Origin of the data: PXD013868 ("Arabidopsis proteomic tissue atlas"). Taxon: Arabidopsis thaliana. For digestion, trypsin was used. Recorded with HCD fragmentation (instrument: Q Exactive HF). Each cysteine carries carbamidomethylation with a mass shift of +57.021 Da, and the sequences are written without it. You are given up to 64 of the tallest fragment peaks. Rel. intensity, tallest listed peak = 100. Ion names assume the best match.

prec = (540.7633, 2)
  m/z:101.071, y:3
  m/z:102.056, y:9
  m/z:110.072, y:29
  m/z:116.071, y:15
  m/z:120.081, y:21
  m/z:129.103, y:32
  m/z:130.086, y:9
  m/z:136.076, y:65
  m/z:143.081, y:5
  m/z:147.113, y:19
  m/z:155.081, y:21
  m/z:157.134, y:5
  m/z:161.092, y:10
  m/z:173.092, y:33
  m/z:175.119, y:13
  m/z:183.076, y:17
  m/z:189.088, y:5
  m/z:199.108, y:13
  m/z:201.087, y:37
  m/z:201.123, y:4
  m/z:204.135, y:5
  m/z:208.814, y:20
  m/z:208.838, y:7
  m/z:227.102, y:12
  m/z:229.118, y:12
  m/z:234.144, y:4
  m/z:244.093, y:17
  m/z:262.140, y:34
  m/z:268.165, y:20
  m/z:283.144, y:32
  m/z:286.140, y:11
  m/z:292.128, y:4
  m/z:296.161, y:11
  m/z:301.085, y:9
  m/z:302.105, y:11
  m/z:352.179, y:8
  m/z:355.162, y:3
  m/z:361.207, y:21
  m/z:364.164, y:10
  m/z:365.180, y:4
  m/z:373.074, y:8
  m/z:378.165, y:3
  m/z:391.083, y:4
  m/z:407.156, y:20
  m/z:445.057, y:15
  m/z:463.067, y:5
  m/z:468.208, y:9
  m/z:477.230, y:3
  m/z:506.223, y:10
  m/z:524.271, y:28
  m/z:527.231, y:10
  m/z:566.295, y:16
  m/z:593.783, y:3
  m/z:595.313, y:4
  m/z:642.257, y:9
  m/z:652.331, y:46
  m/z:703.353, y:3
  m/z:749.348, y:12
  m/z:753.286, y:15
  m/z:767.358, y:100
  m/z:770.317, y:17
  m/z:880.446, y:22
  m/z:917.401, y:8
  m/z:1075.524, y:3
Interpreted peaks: 147.113 y1 | 262.140 y2 | 361.207 y3 | 524.271 y4 | 595.313 y5 | 652.331 y6 | 767.358 y7 | 880.446 y8 | 201.087 b2 | 129.103 y1-H2O | 130.086 y1-NH3 | 749.348 y7-H2O | 183.076 b2-H2O | 296.161 b3-H2O | 468.208 b5-H2O | 102.056 a1 | 173.092 a2 | 201.123 int(ID-CO) | 229.118 int(ID) | 244.093 int(DGA) | 286.140 int(IDG) | 292.128 int(GAY) | 378.165 int(YVD) | 407.156 int(DGAY) | 136.076 imm Y
Peptide call: EAIDGAYVDK
Posterior probability: 99%
Not ruled out: none
Monoisotopic mass: 1079.5135 Da
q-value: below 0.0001
Species: Arabidopsis thaliana
Measured neutral mass: 1079.512 Da
Further peaks fit a co-eluting peptide: YFQDYCGK (2+, m/z 540.73): 204.135 y2 | 364.164 y3 | 527.231 y4 | 642.257 y5 | 770.317 y6